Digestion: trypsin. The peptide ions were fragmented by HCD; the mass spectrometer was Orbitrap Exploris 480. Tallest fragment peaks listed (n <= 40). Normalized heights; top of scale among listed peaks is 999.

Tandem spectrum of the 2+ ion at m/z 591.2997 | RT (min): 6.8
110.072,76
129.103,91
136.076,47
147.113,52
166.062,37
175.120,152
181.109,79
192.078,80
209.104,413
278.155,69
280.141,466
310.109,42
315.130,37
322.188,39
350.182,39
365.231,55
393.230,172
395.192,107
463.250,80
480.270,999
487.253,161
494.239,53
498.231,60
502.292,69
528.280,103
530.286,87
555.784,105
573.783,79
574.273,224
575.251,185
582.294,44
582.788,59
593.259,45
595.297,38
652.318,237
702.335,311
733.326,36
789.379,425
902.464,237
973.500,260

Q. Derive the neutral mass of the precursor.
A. With 1.00728 as the proton mass, (m/z − 1.00728) × 2 = 1180.585 Da.

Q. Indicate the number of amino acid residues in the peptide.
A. 11 residues long.

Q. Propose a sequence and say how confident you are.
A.
  AHALHGDPAHR	90%

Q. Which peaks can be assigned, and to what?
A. 175.120 is y(1); 480.270 is y(4); 595.297 is y(5); 652.318 is y(6); 789.379 is y(7); 395.192 is y(7)²⁺; 902.464 is y(8); 973.500 is y(9); 487.253 is y(9)²⁺; 555.784 is y(10)²⁺; 209.104 is b(2); 280.141 is b(3); 393.230 is b(4); 530.286 is b(5); 702.335 is b(7); 181.109 is a(2); 365.231 is a(4); 502.292 is a(5); 582.294 is p-H2O²⁺; 582.788 is p-NH3²⁺; 322.188 is internal HAL; 110.072 is imm(H)

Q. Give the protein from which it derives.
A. Aldehyde dehydrogenase (NADP) family protein (DVU_3294, Q725Y0, Nitratidesulfovibrio vulgaris), residues 33 to 43.

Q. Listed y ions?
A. y1, y4, y5, y6, y7, y8, y9 and y10.

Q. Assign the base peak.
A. That peak, m/z 480.270, is y(4): the last 4 residues (PAHR), charge 1+.